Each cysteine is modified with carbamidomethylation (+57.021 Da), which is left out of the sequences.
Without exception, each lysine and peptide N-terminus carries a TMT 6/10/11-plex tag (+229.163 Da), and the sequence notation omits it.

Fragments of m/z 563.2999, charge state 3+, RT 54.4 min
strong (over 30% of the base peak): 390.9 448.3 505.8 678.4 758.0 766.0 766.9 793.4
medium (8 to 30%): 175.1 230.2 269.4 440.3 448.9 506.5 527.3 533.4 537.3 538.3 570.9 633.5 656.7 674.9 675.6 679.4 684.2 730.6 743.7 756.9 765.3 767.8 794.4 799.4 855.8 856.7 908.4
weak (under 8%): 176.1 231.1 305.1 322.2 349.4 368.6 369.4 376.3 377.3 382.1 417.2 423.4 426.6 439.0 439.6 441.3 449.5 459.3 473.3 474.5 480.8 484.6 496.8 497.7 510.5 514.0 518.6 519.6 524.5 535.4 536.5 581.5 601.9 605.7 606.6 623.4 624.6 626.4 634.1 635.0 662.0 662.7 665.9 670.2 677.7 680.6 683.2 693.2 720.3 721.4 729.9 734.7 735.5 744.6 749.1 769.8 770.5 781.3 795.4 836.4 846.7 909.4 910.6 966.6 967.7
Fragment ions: y1 +R = 175.1; y2 +F = 322.2; y3 +T = 423.4; y4²⁺ +K = 390.9; y5²⁺ +D = 448.3; y6²⁺ +D = 505.8; y8²⁺ +WD = 656.7; b1 +F = 377.3; b3 +WD = 678.4; b4 +D = 793.4; b5 +D = 908.4; b6²⁺ +K = 633.5; b7²⁺ +T = 684.2; b7-H2O²⁺ = 674.9; a2 = 535.4; b3 13C = 679.4; b4 13C = 794.4; b5 13C = 909.4
Sequences that fit:
1. FWDDDKTFR - 99%
Mods: only the fixed ones
Molecular formula: C73[13C]8H116N16[15N]2O21
Calculated mass: 1686.8772 Da
Precursor error: +0.4 ppm
Cleavages seen: 7 of 8
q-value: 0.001
Measured neutral mass: 1686.878 Da

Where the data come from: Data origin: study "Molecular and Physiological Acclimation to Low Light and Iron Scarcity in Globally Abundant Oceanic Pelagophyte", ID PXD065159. Organism(s): Pelagomonas calceolata. Proteolytic enzyme: trypsin. Note that the data were acquired on LTQ Orbitrap Velos with CID fragmentation. Fragment masses are of low resolution, good to about 0.5 m/z.